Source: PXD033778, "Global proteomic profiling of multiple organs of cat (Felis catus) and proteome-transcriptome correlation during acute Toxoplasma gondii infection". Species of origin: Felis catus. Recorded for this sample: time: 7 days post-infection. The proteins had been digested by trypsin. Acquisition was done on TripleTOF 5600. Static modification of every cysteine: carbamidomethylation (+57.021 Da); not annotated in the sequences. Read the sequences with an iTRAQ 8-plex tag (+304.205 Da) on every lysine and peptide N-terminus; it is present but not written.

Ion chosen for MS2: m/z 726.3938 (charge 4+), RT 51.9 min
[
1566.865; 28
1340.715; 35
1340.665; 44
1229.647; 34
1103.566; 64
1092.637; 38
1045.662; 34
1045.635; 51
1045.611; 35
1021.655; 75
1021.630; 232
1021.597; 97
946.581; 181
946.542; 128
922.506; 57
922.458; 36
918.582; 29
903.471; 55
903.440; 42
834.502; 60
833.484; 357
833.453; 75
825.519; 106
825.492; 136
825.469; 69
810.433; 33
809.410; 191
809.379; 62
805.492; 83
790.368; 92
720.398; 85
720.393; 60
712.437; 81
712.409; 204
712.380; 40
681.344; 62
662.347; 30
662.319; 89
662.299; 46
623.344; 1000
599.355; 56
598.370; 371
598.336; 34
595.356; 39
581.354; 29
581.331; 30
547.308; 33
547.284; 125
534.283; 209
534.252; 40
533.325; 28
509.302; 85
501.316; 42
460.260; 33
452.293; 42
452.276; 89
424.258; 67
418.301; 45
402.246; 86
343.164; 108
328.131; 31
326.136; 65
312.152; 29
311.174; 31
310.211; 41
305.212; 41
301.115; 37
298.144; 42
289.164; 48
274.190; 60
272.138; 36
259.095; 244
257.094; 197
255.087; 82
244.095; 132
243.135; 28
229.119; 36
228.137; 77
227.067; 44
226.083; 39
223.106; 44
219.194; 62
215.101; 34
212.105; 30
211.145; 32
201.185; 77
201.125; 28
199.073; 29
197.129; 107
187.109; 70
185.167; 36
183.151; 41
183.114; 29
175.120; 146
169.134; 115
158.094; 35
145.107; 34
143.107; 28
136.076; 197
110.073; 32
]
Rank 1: FGNPLLVQDVESYDPVLNPVLNR, high, 99%
Modifications: only the fixed ones
Elemental formula: C125[13C]7H208N33[15N]O39
Calculated monoisotopic mass: 2901.5543 Da
Intensity explained: 53%
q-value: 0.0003
Protein match: AAA+ ATPase domain-containing protein (DYNC1H1, A0ABI7XU61)
Location: 3629-3651
Organism: Felis catus
Neutral mass: 2901.546 Da
Fragment annotation: 136.076 -> Y immonium; 158.094 -> y1-NH3; 169.134 -> PV-CO internal; 175.120 -> y1; 183.151 -> PL-CO internal; 187.109 -> DV-CO internal; 197.129 -> PV internal; 201.125 -> VE-CO internal; 211.145 -> PL internal; 215.101 -> DV internal; 229.119 -> VE internal; 244.095 -> QD internal; 272.138 -> y2-NH3; 289.164 -> y2; 305.212 -> whole tag; 310.211 -> PVL internal; 311.174 -> NPV internal; 343.164 -> VQD internal; 402.246 -> y3; 424.258 -> PVLN internal; 452.276 -> b1; 501.316 -> y4; 509.302 -> b2; 581.331 -> y5-NH3; 595.356 -> a3; 598.370 -> y5; 623.344 -> b3; 712.409 -> y6; 720.398 -> b4; 805.492 -> a5; 825.492 -> y7; 833.484 -> b5; 946.581 -> b6; 1021.630 -> y9; 1045.635 -> b7